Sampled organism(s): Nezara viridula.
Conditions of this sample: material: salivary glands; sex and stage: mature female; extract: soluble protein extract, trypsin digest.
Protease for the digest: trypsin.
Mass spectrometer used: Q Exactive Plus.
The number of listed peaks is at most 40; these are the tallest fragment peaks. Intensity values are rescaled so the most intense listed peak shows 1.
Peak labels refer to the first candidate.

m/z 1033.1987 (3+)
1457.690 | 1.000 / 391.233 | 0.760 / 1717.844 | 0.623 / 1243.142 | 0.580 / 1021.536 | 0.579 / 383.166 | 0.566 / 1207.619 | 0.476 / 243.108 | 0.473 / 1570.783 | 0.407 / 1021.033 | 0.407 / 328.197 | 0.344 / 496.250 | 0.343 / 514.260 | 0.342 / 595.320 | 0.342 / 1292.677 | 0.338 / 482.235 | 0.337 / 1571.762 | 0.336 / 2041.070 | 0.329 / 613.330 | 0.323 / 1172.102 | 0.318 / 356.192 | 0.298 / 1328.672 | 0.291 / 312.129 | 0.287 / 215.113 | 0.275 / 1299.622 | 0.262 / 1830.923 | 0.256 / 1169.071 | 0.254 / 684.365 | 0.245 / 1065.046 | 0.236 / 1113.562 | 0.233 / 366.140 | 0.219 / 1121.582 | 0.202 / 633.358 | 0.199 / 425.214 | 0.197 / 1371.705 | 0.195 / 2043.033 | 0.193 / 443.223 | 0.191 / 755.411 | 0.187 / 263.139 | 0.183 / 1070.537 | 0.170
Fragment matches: 215.113 is a4; 243.108 is b4; 328.197 is a5; 356.192 is b5; 391.233 is y3; 425.214 is b6-18; 443.223 is b6; 496.250 is b7-18; 514.260 is b7; 595.320 is b8-18; 613.330 is b8; 633.358 is y5; 684.365 is b9; 755.411 is b10; 1021.033 is y18^2; 1021.536 is y18^2 iso1; 1113.562 is y9; 1121.582 is y20^2; 1172.102 is y21^2; 1207.619 is y22^2; 1243.142 is y23^2; 1292.677 is y24^2; 1299.622 is y11; 1371.705 is y26^2; 1457.690 is y13; 1570.783 is y14; 1717.844 is y15; 1830.923 is y16; 2041.070 is y18
Candidate sequences:
  GGGALSAVAATNSPIIFIGTGEHIDDLEPFK, 99%
Cleavages seen: 17 of 30
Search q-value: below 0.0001
From protein: Signal recognition particle 54 kDa protein (NEZAVI_LOCUS11415, A0A9P0HIP5)
Position in protein: 256-286
Observed mass: 3096.574 Da
Order not shown by the fragments: G1-A4, N12-S13, P14-I15, G19-T20, G21-E22, H23-D26, L27-E28, P29-K31